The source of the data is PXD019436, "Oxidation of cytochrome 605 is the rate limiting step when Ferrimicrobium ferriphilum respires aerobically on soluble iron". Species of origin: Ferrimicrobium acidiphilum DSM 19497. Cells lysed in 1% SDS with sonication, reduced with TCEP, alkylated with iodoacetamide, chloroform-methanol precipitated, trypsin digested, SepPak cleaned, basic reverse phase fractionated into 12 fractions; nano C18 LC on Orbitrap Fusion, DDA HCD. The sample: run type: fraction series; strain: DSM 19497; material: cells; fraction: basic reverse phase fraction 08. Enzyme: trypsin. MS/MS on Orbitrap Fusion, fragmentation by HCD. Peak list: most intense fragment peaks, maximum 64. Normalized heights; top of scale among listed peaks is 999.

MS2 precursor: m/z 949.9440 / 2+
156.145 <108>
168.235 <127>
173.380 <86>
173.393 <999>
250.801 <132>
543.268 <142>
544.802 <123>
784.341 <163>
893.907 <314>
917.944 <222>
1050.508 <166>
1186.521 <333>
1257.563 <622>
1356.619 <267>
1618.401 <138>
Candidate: IPM(+15.99)NAVAGESSFNTTTDK
Confidence in the match: 0.60
Alternative assignments: another sequence or form - 0.40
Measured neutral mass: 1897.873 Da
Peaks accounted for:
543.268 → b5
917.944 → parent-CH4SO++
1186.521 → y11
1257.563 → y12
1356.619 → y13